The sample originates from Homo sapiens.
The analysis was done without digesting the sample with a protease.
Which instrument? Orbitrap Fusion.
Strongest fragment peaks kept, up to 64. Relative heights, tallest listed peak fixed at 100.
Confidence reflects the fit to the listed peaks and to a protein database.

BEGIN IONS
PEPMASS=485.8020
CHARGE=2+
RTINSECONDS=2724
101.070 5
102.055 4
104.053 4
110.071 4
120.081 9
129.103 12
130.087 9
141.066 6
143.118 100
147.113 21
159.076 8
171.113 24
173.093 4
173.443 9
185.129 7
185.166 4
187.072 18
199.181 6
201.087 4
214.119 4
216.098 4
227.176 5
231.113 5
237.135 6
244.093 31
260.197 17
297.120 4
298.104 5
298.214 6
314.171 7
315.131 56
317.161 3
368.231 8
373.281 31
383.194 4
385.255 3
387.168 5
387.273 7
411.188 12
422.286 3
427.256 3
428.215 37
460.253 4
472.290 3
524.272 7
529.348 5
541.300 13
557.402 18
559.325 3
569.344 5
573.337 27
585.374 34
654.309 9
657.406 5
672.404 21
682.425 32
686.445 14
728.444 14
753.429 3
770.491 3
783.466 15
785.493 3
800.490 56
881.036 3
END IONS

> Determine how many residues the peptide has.
Peptide length = 9 residues.

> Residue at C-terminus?
Lysine, symbol K.

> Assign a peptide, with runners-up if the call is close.
AVNEAILLK (99%)

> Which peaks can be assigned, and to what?
immonium E at 102.055 | y1-H2O at 129.103 | y1-NH3 at 130.087 | a2 at 143.118 | y1 at 147.113 | b2 at 171.113 | y2 at 260.197 | NEA-H2O internal at 297.120 | AIL internal at 298.214 | EAI internal at 314.171 | NEA internal at 315.131 | y3 at 373.281 | EAIL internal at 427.256 | NEAI internal at 428.215 | y5 at 557.402 | y6 at 686.445 | y7-NH3 at 783.466 | y7 at 800.490

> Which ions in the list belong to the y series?
y1, y2, y3, y5, y6 and y7.

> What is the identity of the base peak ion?
Assignment for m/z 143.118: a2, i.e. the first 2 residues (AV), charge 1+, minus CO.